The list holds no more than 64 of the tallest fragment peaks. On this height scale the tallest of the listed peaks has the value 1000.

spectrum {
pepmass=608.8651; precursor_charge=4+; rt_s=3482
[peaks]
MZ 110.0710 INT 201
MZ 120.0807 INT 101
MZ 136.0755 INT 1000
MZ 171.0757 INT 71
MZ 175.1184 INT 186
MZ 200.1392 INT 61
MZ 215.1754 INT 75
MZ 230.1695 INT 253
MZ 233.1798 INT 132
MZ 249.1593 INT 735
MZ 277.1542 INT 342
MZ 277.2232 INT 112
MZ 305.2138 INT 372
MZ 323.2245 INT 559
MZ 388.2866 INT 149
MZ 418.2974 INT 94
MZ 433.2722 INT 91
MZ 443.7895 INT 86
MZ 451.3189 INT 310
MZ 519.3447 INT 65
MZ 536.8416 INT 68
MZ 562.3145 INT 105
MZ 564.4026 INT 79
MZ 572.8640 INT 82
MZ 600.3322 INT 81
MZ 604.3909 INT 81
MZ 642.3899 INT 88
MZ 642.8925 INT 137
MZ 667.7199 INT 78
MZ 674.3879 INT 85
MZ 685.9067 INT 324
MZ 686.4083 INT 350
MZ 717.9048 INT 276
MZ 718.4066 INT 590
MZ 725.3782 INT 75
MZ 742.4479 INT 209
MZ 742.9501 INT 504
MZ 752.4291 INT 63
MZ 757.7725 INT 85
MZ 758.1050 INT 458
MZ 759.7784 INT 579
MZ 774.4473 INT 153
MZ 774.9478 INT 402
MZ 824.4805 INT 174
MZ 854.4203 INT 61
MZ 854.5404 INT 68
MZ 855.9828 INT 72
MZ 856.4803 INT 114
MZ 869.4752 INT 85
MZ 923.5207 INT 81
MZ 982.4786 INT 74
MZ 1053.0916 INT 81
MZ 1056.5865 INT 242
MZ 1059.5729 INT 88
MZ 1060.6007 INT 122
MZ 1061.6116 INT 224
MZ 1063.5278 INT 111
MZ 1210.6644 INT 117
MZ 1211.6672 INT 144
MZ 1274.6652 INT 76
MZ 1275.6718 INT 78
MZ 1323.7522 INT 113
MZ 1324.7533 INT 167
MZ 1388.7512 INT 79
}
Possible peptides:
#1 (+304.21)-QEYEQLIAK(+304.21)NRK(+304.21) (99%)
Mods: a TMTpro tag on the N-terminus, a TMTpro tag on K9 and a TMTpro tag on K12; Chemical formula: C90[13C]21H185N23[15N]6O30; Theoretical neutral mass: 2431.4369 Da; Mass error: -2.3 ppm; Cleavages seen: 6 of 11; From protein: Keratin, type I cytoskeletal 9 (KRT9, P35527); Protein positions: 328-339; Neutral mass: 2431.431 Da
Fragment assignments: 136.0755 imm Y | 305.2138 cleaved tag | 433.2722 b1 | 451.3189 y1 | 562.3145 b2 | 604.3909 y5-17^2 | 725.3782 b3 | 854.4203 b4 | 854.5404 y9^2 | 982.4786 b5

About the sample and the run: Material from Homo sapiens was analysed. Digestion enzyme: trypsin. Run on Orbitrap Exploris 480, fragmented with HCD.